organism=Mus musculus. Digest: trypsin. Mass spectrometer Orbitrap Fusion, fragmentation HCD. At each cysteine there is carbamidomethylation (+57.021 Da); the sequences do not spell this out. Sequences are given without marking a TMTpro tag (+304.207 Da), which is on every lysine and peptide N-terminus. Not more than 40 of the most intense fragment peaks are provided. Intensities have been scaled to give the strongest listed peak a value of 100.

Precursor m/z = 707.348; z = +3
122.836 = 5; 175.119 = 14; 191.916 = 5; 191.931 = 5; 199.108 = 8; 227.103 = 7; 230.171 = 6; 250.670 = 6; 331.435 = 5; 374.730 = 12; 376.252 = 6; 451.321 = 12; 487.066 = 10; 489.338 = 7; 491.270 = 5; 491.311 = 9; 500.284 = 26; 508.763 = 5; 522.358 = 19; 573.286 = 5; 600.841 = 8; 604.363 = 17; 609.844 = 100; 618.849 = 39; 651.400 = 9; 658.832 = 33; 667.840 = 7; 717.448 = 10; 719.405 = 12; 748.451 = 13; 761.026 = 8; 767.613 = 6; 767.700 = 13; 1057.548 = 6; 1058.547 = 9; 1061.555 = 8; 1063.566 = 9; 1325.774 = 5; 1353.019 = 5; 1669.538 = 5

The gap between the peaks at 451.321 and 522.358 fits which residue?
The residue matching the gap of 71.037 is alanine (A), residue mass 71.037.

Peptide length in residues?
13 residues.

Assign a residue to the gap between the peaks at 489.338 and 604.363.
That is a gap of 115.025, so it matches aspartate (D) (residue mass 115.027).

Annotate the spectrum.
y1 +K at 451.321; y2 +A at 522.358; y3 +E at 651.400; y4 +P at 748.451; y4++ at 374.730; b1 +A at 376.252; b2 +L at 489.338; b3 +D at 604.363; b4 +I at 717.448

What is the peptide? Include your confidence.
ALDIDS[+79.9663]DEEPEAK
Match probability: 0.99

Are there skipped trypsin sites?
Missed cleavages: none.

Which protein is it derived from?
Rho guanine nucleotide exchange factor 26 (Arhgef26, D3YYY8), residues 385 to 397.

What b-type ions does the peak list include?
b1, b2, b3 and b4.

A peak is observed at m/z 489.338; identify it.
m/z 489.338 corresponds to b2, i.e. the first 2 residues (AL), charge 1+.